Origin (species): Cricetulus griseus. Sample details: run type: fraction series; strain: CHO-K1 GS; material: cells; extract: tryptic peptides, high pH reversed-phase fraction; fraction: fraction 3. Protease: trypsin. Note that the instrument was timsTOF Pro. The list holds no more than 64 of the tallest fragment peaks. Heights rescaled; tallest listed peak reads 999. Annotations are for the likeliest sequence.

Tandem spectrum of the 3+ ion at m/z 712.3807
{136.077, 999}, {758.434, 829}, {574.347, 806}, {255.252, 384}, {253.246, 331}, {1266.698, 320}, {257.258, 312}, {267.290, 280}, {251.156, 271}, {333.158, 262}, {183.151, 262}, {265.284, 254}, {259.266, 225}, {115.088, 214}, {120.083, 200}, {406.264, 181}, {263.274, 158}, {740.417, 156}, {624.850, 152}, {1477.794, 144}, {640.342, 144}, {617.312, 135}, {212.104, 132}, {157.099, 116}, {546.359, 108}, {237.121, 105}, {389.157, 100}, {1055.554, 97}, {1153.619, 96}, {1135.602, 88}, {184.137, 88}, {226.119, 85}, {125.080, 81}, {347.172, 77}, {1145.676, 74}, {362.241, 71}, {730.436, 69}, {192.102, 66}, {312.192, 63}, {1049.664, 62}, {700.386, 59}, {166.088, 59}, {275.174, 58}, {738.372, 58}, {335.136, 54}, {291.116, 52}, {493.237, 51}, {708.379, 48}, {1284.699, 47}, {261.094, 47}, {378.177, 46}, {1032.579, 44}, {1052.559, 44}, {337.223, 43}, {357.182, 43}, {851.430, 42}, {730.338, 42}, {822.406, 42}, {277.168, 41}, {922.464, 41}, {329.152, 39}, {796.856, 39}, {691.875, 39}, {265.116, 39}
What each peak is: y1 +F = 166.09 | y2 +Y = 329.15 | y5 +PIT = 640.34 | y7 +PN = 851.43 | b1 +(tmtpro)-T = 406.26 | b3 +PA = 574.35 | b5 +PS = 758.43 | b10 = 1284.70 | b5-H2O = 740.42 | b9-H2O = 1153.62 | b10-H2O = 1266.70 | b12-H2O = 1477.79 | a3 = 546.36 | internal PN = 212.10 | internal PQ = 226.12 | internal PIT = 312.19 | immonium F = 120.08 | immonium Y = 136.08
Likeliest peptide: (tmtpro)-TPAPSPQTSLPNPITYF (confidence 85%)
Formula: C93[13C]7H152N20[15N]2O29
Calculated monoisotopic mass: 2134.1271 Da
Precursor error: -3.2 ppm
Intensity explained: 46%
Backbone bonds with an ion: 7 of 16
Source protein: NADH dehydrogenase [ubiquinone] 1 beta subcomplex subunit 10 (Ndufb10, G3HBP7)
Taxon: Cricetulus griseus
Measured neutral mass: 2134.120 Da
Termini: one end was not made by the enzyme